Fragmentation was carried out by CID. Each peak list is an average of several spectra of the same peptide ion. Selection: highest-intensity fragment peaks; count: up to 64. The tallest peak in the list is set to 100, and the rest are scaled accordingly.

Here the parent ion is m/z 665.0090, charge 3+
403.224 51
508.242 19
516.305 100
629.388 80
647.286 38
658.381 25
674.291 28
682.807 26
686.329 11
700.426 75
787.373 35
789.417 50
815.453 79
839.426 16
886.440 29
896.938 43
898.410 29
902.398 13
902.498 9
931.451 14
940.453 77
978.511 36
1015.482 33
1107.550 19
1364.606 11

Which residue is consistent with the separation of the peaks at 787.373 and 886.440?
With a residue mass of 99.068, valine (V) matches the gap of 99.067.

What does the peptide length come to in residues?
Residue count: 17.

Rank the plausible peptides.
LSDDDKLVEYDALLLDR
Assignment confidence: very strong

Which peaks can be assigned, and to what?
y3 = 403.224 | b9^2 = 508.242 | y4 = 516.305 | y5 = 629.388 | b11^2 = 647.286 | b6 = 674.291 | b12^2 = 682.807 | y6 = 700.426 | b7 = 787.373 | y7 = 815.453 | y14^2 = 839.426 | b8 = 886.440 | y15^2 = 896.938 | y16-H2O^2 = 931.451 | y16^2 = 940.453 | y8 = 978.511 | b9 = 1015.482 | y9 = 1107.550 | b12 = 1364.606

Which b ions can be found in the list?
b6, b7, b8, b9, b11 and b12.

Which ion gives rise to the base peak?
What appears at m/z 516.305 is y4, namely the last 4 residues (LLDR), charge 1+.